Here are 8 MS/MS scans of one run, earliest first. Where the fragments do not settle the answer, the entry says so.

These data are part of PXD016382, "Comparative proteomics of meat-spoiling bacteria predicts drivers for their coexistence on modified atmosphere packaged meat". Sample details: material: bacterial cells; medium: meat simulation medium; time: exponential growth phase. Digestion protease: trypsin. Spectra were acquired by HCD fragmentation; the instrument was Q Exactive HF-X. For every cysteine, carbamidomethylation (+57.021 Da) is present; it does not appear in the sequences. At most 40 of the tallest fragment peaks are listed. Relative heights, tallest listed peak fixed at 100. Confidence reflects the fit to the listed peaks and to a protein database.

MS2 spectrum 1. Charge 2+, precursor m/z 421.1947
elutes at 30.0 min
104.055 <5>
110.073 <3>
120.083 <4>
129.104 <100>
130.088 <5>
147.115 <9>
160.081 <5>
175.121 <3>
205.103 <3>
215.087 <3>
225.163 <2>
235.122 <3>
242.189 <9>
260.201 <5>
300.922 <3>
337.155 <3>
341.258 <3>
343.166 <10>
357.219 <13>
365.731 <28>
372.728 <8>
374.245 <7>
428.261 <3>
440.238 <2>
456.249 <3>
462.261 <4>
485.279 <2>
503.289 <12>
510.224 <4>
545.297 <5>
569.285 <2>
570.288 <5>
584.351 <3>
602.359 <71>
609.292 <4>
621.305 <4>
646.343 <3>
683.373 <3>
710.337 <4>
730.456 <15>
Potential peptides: {"MTVMM[Oxidation]GR": "about even", "MTVM[Oxidation]MGR": "less likely"}
Observed mass: 840.375 Da
What each peak is (top candidate):
104.055	M immonium
175.121	y1
205.103	a2
215.087	b2-H2O
510.224	y4
609.292	y5
710.337	y6

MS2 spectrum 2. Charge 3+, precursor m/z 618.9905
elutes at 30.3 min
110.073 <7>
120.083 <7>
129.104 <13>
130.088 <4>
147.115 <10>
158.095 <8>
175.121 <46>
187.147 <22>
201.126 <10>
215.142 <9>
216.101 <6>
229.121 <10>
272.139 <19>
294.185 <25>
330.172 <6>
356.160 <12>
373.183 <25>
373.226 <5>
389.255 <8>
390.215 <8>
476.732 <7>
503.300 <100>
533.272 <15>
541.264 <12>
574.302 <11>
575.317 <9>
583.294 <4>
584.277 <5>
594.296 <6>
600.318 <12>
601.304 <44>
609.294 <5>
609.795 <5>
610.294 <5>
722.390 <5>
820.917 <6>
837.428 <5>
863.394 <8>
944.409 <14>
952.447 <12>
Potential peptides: {"TIIAAHNGTISGENNQSK": "about even"}
Observed mass: 1853.950 Da
What each peak is:
110.073	H immonium
130.088	y1-NH3
147.115	y1
187.147	a2
215.142	b2
820.917	y16(2+)
863.394	y8

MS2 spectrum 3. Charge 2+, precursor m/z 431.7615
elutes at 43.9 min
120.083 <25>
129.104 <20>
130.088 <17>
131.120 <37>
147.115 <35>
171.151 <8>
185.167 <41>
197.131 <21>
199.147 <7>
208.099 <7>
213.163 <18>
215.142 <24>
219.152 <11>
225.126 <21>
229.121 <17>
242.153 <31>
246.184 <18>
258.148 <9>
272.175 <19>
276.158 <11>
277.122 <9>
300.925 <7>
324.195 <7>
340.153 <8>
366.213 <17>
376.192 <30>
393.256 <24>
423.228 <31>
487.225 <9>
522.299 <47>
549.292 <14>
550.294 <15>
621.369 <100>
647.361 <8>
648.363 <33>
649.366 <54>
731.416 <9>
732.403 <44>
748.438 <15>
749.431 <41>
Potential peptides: {"IQVEFVK": "almost certain"}
Mods: none
Calculated mass: 861.4960 Da
Protein match: CCA-adding enzyme (cca, A0A7Z8G4R5)
Location: 198-204
Taxon: Carnobacterium divergens
Observed mass: 861.508 Da
What each peak is:
120.083	F immonium
129.104	y1-H2O
130.088	y1-NH3
147.115	y1
225.126	b2-NH3
229.121	internal VE
242.153	b2
246.184	y2
277.122	internal EF
324.195	b3-NH3
366.213	y6-H2O(2+)
376.192	internal VEF
393.256	y3
522.299	y4
621.369	y5
731.416	y6-H2O
732.403	y6-NH3
749.431	y6

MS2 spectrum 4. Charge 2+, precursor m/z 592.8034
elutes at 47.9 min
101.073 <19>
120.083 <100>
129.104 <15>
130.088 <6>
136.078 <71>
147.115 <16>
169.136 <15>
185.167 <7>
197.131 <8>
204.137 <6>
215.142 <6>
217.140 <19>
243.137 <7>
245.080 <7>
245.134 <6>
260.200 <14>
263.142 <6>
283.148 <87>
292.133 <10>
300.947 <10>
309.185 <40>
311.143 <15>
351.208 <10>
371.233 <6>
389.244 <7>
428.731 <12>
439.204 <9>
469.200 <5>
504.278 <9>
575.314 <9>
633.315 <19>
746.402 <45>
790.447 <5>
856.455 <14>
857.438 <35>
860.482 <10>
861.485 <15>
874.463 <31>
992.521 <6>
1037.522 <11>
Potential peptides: {"FYQLEDELK": "almost certain"}
Mods: none
Calculated mass: 1183.5761 Da
Protein match: histidine kinase (CKN69_08245, A0A2R7ZZ88)
Location: 155-163
Taxon: Carnobacterium divergens
Observed mass: 1183.592 Da
What each peak is:
101.073	Q immonium
120.083	F immonium
129.104	y1-H2O
130.088	y1-NH3
136.078	Y immonium
147.115	y1
215.142	internal LE-CO
243.137	internal LE
245.080	internal ED
260.200	y2
283.148	a2
292.133	internal YQ
311.143	b2
371.233	y3-H2O
389.244	y3
428.731	y7-H2O(2+)
439.204	b3
504.278	y4
633.315	y5
746.402	y6
856.455	y7-H2O
857.438	y7-NH3
874.463	y7
1037.522	y8

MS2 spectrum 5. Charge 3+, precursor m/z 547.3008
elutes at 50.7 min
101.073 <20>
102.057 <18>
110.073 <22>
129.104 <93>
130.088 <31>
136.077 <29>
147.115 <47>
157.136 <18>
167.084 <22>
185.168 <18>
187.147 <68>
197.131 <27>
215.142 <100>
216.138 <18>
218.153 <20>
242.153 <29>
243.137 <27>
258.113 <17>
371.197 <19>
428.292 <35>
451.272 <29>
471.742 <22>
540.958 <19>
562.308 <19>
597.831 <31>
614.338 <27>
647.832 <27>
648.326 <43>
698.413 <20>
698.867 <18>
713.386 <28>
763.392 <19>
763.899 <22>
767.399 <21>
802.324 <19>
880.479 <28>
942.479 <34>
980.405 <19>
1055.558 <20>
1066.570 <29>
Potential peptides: {"ITIQELTEEAHVTR": "highly likely"}
Mods: none
Calculated mass: 1638.8577 Da
Observed mass: 1638.881 Da
What each peak is:
101.073	Q immonium
102.057	E immonium
110.073	H immonium
187.147	a2
197.131	b2-H2O
215.142	b2
371.197	internal IQE
471.742	y8(2+)
647.832	y11-H2O(2+)
648.326	y11-NH3(2+)
698.413	b6
713.386	y12(2+)
763.899	y13(2+)
942.479	y8
1055.558	y9

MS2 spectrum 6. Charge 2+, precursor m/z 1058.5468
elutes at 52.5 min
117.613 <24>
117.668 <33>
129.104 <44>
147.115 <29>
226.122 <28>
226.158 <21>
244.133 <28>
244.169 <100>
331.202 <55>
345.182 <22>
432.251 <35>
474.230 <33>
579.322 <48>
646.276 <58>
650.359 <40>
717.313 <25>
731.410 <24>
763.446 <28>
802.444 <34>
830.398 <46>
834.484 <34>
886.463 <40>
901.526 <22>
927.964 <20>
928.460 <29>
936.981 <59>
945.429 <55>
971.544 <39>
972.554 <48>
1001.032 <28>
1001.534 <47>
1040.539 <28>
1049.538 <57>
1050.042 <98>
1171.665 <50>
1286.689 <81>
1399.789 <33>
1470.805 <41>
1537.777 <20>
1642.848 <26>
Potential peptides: {"DKTEGDAIDLSHALAFTSPK": "almost certain"}
Mods: none
Calculated mass: 2115.0484 Da
Observed mass: 2115.079 Da
What each peak is:
129.104	y1-H2O
147.115	y1
226.122	b2-H2O
226.158	y2-H2O
244.133	b2
244.169	y2
331.202	y3
345.182	b3
432.251	y4
474.230	b4
579.322	y5
646.276	b6
650.359	y6
717.313	b7
763.446	y7
830.398	b8
834.484	y8
886.463	y17(2+)
927.964	b18-H2O(2+)
928.460	y18-NH3(2+)
936.981	y18(2+)
945.429	b9
971.544	y9
1001.032	y19(2+)
1001.534	y19(2+)+i
1049.538	precursor-H2O(2+)
1050.042	precursor-NH3(2+)
1171.665	y11
1286.689	y12
1399.789	y13
1470.805	y14
1537.777	b15
1642.848	y16

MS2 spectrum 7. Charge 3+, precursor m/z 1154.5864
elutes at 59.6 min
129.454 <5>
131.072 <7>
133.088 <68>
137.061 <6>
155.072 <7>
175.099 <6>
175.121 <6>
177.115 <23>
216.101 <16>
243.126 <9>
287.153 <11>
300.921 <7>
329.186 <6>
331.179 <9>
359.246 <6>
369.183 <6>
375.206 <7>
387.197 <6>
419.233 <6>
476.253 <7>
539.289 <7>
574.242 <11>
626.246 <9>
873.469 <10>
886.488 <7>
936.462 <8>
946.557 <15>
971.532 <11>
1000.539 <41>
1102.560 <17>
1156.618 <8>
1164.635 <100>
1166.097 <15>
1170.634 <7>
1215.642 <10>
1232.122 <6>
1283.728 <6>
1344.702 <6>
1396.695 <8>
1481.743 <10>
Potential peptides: {"ESGLLGLSEISSDM[Oxidation]RDLEVAQLTDDNANIALR": "about even"}
Observed mass: 3460.737 Da
What each peak is:
175.121	y1
359.246	y3
369.183	b4-H2O
387.197	b4
539.289	b6-H2O
886.488	y8
1102.560	y10
1215.642	y11
1232.122	y22(2+)
1396.695	y25(2+)
1481.743	y27(2+)

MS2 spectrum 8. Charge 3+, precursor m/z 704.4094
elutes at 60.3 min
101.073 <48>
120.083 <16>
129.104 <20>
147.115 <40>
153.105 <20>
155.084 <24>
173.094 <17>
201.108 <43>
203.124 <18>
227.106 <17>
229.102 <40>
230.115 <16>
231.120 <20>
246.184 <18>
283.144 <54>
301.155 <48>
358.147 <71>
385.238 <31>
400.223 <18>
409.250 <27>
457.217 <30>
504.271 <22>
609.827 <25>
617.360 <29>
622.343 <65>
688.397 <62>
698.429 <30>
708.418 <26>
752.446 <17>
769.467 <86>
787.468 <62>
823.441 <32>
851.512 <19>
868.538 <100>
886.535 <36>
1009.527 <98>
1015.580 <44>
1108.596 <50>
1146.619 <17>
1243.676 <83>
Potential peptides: {"KTQLLNAVPMEVVALDLEK": "almost certain"}
Mods: none
Calculated mass: 2110.1708 Da
Protein match: Zinc metalloprotease (rseP, A0A7Z8CWX3)
Location: 102-120
Taxon: Carnobacterium divergens
Observed mass: 2110.206 Da
What each peak is:
101.073	Q immonium
129.104	y1-H2O
147.115	y1
201.108	internal PM-CO
229.102	internal PM
230.115	internal TQ
358.147	internal PME
385.238	b7(2+)
457.217	internal VPME
504.271	y4
617.360	y5
622.343	y11(2+)
688.397	y6
698.429	b6
752.446	b7-NH3
769.467	b7
787.468	y7
851.512	b8-NH3
868.538	b8
886.535	y8
1015.580	y9
1146.619	y10
1243.676	y11
Likely also present: ATQVWDWLYVK (2+), giving b2 173.094, y2 246.184, b3 301.155, b4 400.223, y3 409.250, y5 708.418, y6 823.441, y7 1009.527, y8 1108.596